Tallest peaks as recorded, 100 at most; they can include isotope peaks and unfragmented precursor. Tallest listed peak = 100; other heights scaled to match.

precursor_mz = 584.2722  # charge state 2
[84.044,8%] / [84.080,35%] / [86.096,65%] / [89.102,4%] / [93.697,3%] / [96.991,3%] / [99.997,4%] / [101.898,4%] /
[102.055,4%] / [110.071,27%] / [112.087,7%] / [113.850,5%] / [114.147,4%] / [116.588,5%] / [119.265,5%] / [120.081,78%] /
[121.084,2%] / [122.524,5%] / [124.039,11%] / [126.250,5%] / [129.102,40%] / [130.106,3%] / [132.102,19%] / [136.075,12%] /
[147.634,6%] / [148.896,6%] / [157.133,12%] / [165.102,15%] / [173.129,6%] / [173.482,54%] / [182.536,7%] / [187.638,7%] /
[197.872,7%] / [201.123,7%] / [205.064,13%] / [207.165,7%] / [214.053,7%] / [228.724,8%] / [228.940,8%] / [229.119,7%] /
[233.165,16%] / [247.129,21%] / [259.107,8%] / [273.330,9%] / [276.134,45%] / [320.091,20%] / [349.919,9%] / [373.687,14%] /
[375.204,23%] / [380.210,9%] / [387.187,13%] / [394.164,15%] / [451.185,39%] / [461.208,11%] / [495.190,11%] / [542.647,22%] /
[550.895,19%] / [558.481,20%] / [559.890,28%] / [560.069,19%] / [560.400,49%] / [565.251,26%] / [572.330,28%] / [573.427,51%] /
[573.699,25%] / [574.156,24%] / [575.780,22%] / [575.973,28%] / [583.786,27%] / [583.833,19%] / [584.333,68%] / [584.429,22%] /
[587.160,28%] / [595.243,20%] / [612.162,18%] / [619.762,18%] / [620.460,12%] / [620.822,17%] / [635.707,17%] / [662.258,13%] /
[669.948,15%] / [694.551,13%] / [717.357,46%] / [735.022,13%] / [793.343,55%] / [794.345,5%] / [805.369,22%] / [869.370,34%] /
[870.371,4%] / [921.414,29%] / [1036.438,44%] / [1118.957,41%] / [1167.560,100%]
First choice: FQVGDGIGM(+15.99)DL
Chance of being right: 99%
PTMs: oxidation on M9
Molecular formula: C50H78N12O18S
Theoretical neutral mass: 1166.5278 Da
Precursor mass error: +1.8 ppm
Matched intensity: 29%
Bonds covered: 6 of 10
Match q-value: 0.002
From protein: Serine/threonine-protein kinase RIO3 (RIOK3, O14730)
Protein positions: 186-196
Organism: Homo sapiens
Precursor neutral mass: 1166.530 Da
Matched peaks:
- y1, 132.102
- y2, 247.129
- y3, 394.164
- y4, 451.185
- y8, 793.343
- b2, 276.134
- b3, 375.204
- b7, 717.357
- b9, 921.414
- b10, 1036.438
- y2-H2O, 229.119
- y4-CH4SO, 387.187
- b2-NH3, 259.107
- int GM(+15.99)D, 320.091
- immonium Q-NH3, 84.044
- immonium L/I, 86.096
- immonium F, 120.081
- immonium F 13C, 121.084
- y8 13C, 794.345

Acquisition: The sample analysed here came from Homo sapiens. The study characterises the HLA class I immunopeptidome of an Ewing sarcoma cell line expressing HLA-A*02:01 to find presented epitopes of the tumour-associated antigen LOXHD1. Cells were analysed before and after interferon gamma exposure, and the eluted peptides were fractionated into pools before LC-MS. Recorded for this sample: run type: fraction series; strain: SK-N-MC expressing HLA-A*02:01; material: cells; health: Ewing sarcoma; treatment: untreated; extract: HLA class I peptides (bb7.2 immunoprecipitation); fraction: 9. A protease was not used on the sample before the peptides were measured. The spectra were recorded on Orbitrap Fusion.